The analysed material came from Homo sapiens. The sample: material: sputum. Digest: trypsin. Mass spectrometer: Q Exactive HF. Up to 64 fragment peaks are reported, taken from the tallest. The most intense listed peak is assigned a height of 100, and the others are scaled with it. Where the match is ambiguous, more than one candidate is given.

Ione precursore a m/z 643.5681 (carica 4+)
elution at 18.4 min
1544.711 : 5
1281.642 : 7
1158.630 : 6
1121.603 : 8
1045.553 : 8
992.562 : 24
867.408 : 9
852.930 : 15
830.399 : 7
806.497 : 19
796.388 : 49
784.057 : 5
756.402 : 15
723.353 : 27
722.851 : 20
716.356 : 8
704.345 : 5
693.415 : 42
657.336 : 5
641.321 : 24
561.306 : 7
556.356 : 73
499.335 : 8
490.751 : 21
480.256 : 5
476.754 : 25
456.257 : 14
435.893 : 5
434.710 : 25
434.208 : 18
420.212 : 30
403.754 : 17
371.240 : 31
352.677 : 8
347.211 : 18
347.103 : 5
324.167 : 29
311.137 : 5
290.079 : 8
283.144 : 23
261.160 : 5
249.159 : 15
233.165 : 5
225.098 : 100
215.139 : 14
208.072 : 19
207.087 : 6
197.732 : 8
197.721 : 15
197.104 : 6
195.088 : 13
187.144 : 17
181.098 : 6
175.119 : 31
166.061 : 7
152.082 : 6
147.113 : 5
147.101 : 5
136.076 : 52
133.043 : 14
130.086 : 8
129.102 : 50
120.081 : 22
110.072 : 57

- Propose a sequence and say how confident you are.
  * SHVKDHYIFYC(cam)EGELHGKPVR [99%]

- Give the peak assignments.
  225.098 -> b2, 556.356 -> y5, 110.072 -> Imm-H, 136.076 -> Imm-Y, 796.388 -> y13 2+, 693.415 -> y6, 175.119 -> y1, 371.240 -> y3, 324.167 -> b3, 723.353 -> y12 2+ iso1, 992.562 -> y9, 641.321 -> y11 2+, 283.144 -> int(FY-CO), 120.081 -> Imm-F, 490.751 -> b8 2+, 722.851 -> y12 2+, 806.497 -> y7, 347.211 -> y6 2+, 434.208 -> b7 2+, 403.754 -> y7 2+, 852.930 -> y14 2+, 133.043 -> Imm-C(cam), 195.088 -> int(HG), 867.408 -> b7, 290.079 -> int(C(cam)E), 352.677 -> b6 2+, 499.335 -> y4, 1121.603 -> y10, 561.306 -> y10 2+, 1281.642 -> y11, 197.104 -> a2, 207.087 -> b2-H2O, 347.103 -> int(C(cam)EG), 311.137 -> int(FY), 704.345 -> b6, 261.160 -> int(IF), 233.165 -> int(IF-CO), 480.256 -> int(HVKD)

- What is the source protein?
  Lipocalin-1 (LCN1, P31025), residues 109 to 129.

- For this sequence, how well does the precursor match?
  Error -2.2 ppm vs. calculated m/z 643.5695.

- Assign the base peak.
  What appears at m/z 225.098 is b2, namely the first 2 residues (SH), charge 1+.

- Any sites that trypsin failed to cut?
  The peptide has 1, after K4.